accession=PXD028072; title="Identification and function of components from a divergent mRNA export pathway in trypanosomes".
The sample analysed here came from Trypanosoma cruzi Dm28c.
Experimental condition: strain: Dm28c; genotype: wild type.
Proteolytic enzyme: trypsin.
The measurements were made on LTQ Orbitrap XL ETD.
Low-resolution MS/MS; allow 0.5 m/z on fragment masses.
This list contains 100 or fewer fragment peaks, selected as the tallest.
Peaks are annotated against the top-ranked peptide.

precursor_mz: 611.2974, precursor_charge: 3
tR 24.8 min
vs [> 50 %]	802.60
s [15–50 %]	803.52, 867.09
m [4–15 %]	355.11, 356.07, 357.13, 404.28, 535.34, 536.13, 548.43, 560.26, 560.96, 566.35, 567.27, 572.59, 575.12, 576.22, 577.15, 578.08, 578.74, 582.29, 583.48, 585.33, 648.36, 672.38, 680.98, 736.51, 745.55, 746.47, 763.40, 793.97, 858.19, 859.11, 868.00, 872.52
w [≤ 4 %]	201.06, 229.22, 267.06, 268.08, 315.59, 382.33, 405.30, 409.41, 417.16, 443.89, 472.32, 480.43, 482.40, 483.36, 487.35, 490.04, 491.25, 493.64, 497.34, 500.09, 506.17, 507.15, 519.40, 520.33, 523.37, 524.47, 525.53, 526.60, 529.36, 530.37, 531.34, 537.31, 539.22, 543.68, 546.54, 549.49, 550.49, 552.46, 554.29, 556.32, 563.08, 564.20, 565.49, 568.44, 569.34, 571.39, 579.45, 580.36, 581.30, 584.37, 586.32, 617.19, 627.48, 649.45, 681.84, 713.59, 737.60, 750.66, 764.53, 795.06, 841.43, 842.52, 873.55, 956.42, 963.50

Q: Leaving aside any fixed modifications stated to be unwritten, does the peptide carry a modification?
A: No, nothing to report.

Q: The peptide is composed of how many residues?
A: 15 residues.

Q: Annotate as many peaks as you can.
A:
- y3, 404.28
- y4, 519.40
- y5, 648.36
- y6, 763.40
- y8++, 482.40
- y9++, 560.26
- y11++, 680.98
- y12++, 745.55
- y13++, 802.60
- y14++, 867.09
- b2, 229.22
- b5-H2O, 582.29
- b9++ or y13+++, 535.34
- y5 iso1, 649.45
- y6 iso1, 764.53

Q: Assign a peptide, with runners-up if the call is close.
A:
#1 VENEQLRAEDEDKTR: 99%

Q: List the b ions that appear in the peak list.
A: b2.

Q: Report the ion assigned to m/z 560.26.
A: The m/z 560.26 peak is y9++, meaning the last 9 residues (RAEDEDKTR), charge 2+.

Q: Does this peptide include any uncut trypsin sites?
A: 2: after R7 and K13.